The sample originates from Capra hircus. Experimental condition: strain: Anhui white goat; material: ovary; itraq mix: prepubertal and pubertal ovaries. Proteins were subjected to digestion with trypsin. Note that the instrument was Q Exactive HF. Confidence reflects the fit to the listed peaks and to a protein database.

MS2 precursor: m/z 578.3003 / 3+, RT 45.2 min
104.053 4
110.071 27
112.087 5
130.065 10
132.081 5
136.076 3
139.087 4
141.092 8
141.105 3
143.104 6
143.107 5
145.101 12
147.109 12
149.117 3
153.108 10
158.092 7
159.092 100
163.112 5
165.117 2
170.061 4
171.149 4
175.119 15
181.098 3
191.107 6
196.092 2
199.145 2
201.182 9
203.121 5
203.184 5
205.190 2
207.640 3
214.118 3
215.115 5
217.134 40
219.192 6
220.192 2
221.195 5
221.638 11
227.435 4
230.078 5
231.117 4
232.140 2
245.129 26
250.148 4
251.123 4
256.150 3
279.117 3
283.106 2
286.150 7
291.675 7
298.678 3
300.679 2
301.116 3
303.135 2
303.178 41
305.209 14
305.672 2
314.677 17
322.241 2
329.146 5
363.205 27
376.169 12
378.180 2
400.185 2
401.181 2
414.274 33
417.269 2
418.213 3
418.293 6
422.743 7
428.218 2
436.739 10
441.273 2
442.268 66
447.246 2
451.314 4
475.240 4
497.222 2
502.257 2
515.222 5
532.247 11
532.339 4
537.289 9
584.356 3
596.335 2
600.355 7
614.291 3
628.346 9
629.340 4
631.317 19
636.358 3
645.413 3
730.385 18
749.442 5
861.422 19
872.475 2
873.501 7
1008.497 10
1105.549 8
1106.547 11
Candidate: (+304.21)-HWPFMVVNDAGR
Est. probability: 99%
Modifications: an iTRAQ 8-plex tag on the N-terminus; Share of listed intensity explained: 70%; Residues the ladder does not order: N8-D9
Labelled peaks:
immonium M	104.053
immonium H	110.071
immonium R-NH3	112.087
y1-NH3	158.092
immonium W	159.092
internal VV-CO	171.149
y1	175.119
internal VV	199.145
internal MV-CO	203.121
internal VN	214.118
y2-NH3	215.115
internal PF-CO	217.134
b1 2+	221.638
internal ND	230.078
internal MV	231.117
y2	232.140
internal PF	245.129
internal FM	279.117
y3-NH3	286.150
internal NDA	301.116
y3	303.178
b2-H2O 2+	305.672
b2 2+	314.677
internal VND	329.146
b3 2+	363.205
internal PFM	376.169
internal VNDA	400.185
y4-NH3	401.181
a1	414.274
b4 2+	436.739
b1	442.268
internal PFMV	475.240
b5 2+	502.257
y5-NH3	515.222
y5	532.247
a2	600.355
y6-NH3	614.291
b2	628.346
y6	631.317
y7	730.385
y8	861.422
b4	872.475
y9	1008.497
y10	1105.549